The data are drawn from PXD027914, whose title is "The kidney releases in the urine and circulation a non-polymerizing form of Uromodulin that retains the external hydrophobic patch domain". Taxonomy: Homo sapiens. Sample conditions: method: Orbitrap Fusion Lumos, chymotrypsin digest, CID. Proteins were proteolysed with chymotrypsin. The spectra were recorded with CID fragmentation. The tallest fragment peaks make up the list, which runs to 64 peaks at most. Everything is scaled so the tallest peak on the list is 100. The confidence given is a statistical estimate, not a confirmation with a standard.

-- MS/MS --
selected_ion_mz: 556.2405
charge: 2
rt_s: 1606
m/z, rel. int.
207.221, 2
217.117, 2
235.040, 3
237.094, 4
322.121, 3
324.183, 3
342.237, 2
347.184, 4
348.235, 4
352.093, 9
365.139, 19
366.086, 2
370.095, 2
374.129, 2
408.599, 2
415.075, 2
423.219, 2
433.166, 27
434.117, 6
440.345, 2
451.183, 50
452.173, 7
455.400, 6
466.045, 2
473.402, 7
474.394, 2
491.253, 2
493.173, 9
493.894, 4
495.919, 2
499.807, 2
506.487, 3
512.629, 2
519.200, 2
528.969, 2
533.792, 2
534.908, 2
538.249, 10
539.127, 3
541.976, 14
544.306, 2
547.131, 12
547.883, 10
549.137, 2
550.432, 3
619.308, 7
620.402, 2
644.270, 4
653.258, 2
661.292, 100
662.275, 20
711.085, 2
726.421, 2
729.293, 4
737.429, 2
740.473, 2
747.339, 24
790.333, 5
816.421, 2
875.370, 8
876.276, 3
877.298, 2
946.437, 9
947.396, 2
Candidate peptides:
1. SFSEPAQQAM[Oxidation] (confidence 99%)
Formula: C46H70N12O18S | Theoretical neutral mass: 1110.4652 Da | Share of listed intensity explained: 55% | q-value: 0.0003 | From protein: Lysosomal alpha-glucosidase (GAA, P10253) | Taxon: Homo sapiens | Precursor neutral mass: 1110.466 Da | Residues the ladder does not order: S1-S3, P5-Q7
Assigned peaks: 237.094 y2, 365.139 y3, 433.166 b4-H2O, 451.183 b4, 644.270 y6-NH3, 661.292 y6, 729.293 b7-H2O, 747.339 b7, 790.333 y7, 875.370 b8, 946.437 b9